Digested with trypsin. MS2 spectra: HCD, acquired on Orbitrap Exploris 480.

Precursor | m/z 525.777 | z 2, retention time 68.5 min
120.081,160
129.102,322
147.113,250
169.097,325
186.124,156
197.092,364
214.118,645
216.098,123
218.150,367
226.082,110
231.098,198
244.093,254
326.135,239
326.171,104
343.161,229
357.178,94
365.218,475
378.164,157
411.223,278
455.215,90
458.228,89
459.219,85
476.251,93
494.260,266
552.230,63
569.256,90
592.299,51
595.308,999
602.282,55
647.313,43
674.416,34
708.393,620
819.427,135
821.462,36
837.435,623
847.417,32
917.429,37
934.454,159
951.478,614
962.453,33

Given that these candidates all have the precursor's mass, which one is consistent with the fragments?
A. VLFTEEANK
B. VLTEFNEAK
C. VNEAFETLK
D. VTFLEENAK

C: VNEAFETLK. Count of matched b and y ions: 3 for A, 4 for B, 6 for C and 4 for D.

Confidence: 99%
Explained peaks: [(120.08, "immonium F"), (129.10, "y1-H2O"), (147.11, "y1"), (186.12, "a2"), (197.09, "b2-NH3"), (214.12, "b2"), (216.10, "int NE-CO"), (226.08, "int NE-H2O"), (231.10, "int ET"), (244.09, "int NE"), (326.14, "b3-NH3"), (343.16, "b3"), (378.16, "int FET"), (708.39, "y6"), (819.43, "y7-H2O"), (837.44, "y7"), (934.45, "y8-NH3"), (951.48, "y8")]